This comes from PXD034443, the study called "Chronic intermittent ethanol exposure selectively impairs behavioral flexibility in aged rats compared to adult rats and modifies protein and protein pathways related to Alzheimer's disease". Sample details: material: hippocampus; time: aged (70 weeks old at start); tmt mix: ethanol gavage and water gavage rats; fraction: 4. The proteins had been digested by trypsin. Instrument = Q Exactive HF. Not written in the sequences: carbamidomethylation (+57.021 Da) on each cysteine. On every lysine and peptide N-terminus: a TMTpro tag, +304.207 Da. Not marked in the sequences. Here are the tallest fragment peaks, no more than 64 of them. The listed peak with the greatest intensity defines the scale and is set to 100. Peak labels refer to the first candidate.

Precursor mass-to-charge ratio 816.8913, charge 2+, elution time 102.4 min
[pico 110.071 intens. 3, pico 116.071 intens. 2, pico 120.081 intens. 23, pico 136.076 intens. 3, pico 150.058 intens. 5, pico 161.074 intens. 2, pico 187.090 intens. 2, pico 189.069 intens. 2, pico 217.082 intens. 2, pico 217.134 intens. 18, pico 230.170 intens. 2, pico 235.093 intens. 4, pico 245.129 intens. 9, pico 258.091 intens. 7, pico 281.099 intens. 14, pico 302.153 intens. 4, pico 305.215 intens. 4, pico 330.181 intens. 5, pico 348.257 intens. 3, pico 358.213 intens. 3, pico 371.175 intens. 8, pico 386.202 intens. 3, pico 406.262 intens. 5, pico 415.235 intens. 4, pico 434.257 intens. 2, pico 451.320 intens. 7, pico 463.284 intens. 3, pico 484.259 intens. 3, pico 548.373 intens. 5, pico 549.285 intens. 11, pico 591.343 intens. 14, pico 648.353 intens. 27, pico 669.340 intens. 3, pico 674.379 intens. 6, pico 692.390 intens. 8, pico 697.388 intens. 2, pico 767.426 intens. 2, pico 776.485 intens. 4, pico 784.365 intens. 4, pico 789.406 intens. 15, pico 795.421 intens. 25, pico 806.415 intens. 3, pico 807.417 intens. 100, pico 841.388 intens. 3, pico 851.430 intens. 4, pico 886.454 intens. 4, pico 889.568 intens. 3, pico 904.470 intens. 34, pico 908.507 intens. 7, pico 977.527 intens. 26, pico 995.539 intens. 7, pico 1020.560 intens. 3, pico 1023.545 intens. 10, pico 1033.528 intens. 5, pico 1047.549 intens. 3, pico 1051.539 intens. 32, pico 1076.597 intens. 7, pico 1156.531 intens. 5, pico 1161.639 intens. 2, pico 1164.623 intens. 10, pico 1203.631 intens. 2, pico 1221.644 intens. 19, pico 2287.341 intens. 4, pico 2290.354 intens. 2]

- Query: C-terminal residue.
  The residue is methionine (M).

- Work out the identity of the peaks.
  150.058 y1 +M
281.099 y2 +M
406.262 b1 +T
463.284 b2 +G
591.343 b3 +Q
692.390 b4 +T
807.417 b5 +D
904.470 b6 +P
1051.539 b7 +F
1164.623 b8 +L
1221.644 b9 +G
674.379 b4-H2O
789.406 b5-H2O
886.454 b6-H2O
1033.528 b7-H2O
1203.631 b9-H2O
1023.545 a7
161.074 int GM-CO
189.069 int GM
217.082 int TD
217.134 int PF-CO
245.129 int PF
302.153 int LGM
358.213 int PFL
415.235 int PFLG
120.081 immonium F
305.215 cleaved tag

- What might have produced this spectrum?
  1) TGQTDPFLGMMM (high, 99%)

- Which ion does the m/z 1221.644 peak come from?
  The signal at m/z 1221.644 corresponds to b9, namely the first 9 residues (TGQTDPFLG), charge 1+.

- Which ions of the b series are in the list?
  b1, b2, b3, b4, b5, b6, b7, b8 and b9.

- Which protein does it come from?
  NAD-dependent protein deacetylase sirtuin-2 (Sirt2, Q5RJQ4), residues 253 to 264.